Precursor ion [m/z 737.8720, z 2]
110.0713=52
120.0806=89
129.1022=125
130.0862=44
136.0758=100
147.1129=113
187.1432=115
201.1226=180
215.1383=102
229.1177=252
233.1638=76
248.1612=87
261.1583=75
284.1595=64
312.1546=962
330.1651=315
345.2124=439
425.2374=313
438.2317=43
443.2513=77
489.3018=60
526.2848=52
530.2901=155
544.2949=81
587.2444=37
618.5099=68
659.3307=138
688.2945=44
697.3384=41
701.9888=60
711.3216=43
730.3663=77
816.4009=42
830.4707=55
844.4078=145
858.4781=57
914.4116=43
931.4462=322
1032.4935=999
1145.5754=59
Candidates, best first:
  [Formyl]-TVTITSNAEGQPTK (prob. 60%)
  T[Formyl]VTITSNAEGQPTK (prob. 15%)
  TVT[Formyl]ITSNAEGQPTK (prob. 10%)
Same sequence; the site is what is uncertain.
Taxon: Flavobacterium johnsoniae
Peaks accounted for (top candidate): 129.1022 is y1-18, 130.0862 is y1-17, 147.1129 is y1, 187.1432 is internal TI-28, 201.1226 is a2, 215.1383 is internal TI, 229.1177 is b2, 248.1612 is y2, 312.1546 is b3-18, 330.1651 is b3, 345.2124 is y3, 425.2374 is b4-18, 443.2513 is b4, 526.2848 is b5-18, 530.2901 is y5, 544.2949 is b5, 659.3307 is y6, 730.3663 is y7, 816.4009 is b8, 844.4078 is y8, 914.4116 is y9-17, 931.4462 is y9, 1032.4935 is y10, 1145.5754 is y11

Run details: Sample from Flavobacterium johnsoniae. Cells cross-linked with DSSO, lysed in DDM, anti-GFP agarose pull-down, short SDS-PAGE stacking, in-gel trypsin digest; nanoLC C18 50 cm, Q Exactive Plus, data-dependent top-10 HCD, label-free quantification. Experimental condition: strain: CJ1827 (streptomycin-resistant derivative of ATCC 17061); material: cell lysate; medium: Casitone Yeast Extract (CYE); extract: anti-GFP co-immunoprecipitation after DSSO cross-linking. Protein digestion was performed with trypsin. Instrument = Q Exactive Plus. The peak lists were processed by MaxQuant, which moves fragments of known charge to their 1+ m/z.